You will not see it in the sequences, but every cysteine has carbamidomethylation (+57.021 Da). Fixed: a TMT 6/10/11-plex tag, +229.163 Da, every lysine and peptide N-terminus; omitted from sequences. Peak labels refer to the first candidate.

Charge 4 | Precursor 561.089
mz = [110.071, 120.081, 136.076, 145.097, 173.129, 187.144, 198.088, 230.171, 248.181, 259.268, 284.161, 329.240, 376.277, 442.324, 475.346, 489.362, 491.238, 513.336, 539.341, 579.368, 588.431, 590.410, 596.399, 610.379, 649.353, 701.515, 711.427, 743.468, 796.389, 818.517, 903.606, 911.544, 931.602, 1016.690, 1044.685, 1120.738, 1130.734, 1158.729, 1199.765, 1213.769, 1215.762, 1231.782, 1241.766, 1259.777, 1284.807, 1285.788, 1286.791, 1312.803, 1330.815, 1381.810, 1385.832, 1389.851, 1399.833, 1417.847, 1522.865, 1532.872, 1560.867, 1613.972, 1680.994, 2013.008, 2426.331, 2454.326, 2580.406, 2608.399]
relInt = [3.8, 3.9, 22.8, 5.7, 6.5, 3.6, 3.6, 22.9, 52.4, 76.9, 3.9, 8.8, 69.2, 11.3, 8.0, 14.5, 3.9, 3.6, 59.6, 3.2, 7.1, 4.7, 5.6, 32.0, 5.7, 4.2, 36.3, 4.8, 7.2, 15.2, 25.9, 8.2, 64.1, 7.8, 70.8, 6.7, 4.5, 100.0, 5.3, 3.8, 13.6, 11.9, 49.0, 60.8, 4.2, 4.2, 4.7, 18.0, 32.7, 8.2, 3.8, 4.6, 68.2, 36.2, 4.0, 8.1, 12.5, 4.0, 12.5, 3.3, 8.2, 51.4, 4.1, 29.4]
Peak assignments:
| m/z | ion |
|---|---|
| 376.277 | y1 +K |
| 539.341 | y2 +Y |
| 610.379 | y3 +A |
| 711.427 | y4 +T |
| 911.544 | y6 +SI |
| 818.517 | b4 |
| 931.602 | b5 +I |
| 1044.685 | b6 +I |
| 1158.729 | b7 +N |
| 1259.777 | b8 +T |
| 1330.815 | b9 +A |
| 1417.847 | b10 +S |
| 1241.766 | b8-H2O |
| 1312.803 | b9-H2O |
| 1399.833 | b10-H2O |
| 1613.972 | b12-H2O |
| 903.606 | a5 |
| 1016.690 | a6 |
| 1130.734 | a7 |
| 1231.782 | a8 |
| 1389.851 | a10 |
| 136.076 | Y immonium |
| 230.171 | cleaved tag |
Peptide: KGSSIINTASITAYK, 0.99
Mods: only the fixed ones
Chemical formula: C92[13C]12H176N21[15N]3O29
Calculated monoisotopic mass: 2240.3349 Da
Intensity explained: 65%
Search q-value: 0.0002
Precursor neutral mass: 2240.327 Da
Order not fixed by the main ion series: K1-S4

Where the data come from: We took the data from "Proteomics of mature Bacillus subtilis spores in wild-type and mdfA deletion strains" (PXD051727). Biological source: Bacillus subtilis PY79. The protease used was trypsin. Measured on Orbitrap Fusion.